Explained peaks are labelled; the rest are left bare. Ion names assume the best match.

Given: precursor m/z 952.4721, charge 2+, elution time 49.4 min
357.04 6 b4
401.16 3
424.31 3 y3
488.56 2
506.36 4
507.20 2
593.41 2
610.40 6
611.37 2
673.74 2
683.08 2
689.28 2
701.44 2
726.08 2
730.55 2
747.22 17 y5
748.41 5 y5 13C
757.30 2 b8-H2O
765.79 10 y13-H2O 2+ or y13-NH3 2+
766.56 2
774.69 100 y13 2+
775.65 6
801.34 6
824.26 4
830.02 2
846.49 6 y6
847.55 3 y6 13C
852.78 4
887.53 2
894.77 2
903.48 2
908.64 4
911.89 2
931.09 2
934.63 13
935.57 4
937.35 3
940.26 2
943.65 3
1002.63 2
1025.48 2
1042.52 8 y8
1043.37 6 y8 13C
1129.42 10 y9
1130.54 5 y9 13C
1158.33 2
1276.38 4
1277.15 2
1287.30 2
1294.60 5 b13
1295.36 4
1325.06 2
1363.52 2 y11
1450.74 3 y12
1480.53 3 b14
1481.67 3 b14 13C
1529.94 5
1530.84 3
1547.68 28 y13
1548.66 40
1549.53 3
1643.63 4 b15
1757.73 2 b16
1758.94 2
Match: (+27.99)-ATGVPSSFSPVVHWYNK
Confidence in the match: strong
Calculated mass: 1902.9264 Da
Error: +1.7 ppm
Explained intensity: 58%
Backbone bonds with an ion: 11 of 16
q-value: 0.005
Stretches of unproven order: A1-V4, S7-F8, P10-V11

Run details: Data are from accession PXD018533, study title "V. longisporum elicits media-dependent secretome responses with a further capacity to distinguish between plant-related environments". The sample was sourced from Verticillium longisporum. The peptides come from proteins digested with trypsin. These are CID spectra acquired on LTQ Orbitrap Velos. Fragment m/z values are accurate only to about 0.5.